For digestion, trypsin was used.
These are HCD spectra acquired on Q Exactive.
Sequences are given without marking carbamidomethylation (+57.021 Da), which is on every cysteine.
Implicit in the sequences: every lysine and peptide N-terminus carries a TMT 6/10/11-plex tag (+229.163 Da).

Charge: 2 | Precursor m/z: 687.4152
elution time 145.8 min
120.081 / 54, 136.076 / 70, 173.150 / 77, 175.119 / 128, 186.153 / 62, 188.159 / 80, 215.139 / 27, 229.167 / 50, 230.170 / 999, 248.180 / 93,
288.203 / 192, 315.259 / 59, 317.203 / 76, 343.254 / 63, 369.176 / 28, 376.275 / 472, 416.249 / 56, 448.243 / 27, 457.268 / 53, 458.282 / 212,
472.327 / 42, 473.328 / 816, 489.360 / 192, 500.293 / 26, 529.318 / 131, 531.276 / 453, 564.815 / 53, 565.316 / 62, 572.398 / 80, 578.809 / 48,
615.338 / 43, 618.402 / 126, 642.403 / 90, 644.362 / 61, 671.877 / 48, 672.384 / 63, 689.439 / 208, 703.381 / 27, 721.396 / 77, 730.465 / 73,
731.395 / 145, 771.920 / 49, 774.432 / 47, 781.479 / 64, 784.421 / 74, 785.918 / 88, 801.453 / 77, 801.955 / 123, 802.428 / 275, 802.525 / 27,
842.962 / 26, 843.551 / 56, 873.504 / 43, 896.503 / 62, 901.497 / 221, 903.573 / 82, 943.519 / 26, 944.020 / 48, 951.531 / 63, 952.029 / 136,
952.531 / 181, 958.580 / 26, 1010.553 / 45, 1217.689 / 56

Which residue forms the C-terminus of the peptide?
It is lysine (K).

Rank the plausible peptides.
#1 WDISAVPK 99%

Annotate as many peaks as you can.
230.170 -> whole tag; 473.328 -> y2+; 376.275 -> y1+; 531.276 -> b2+; 802.428 -> b5+; 901.497 -> b6+; 731.395 -> b4+; 572.398 -> y3+; 784.421 -> b5-H2O+; 730.465 -> y5+; 644.362 -> b3+; 416.249 -> b1+; 843.551 -> y6+; 774.432 -> a5+; 873.504 -> a6+; 958.580 -> y7+

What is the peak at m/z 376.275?
The ion y1+ gives the peak at m/z 376.275; it corresponds to the last residue (K), charge 1+.

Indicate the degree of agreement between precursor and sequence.
Referenced to the computed m/z of 687.4133, the error is +2.8 ppm.

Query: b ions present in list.
b1, b2, b3, b4, b5 and b6.

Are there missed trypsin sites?
No, none.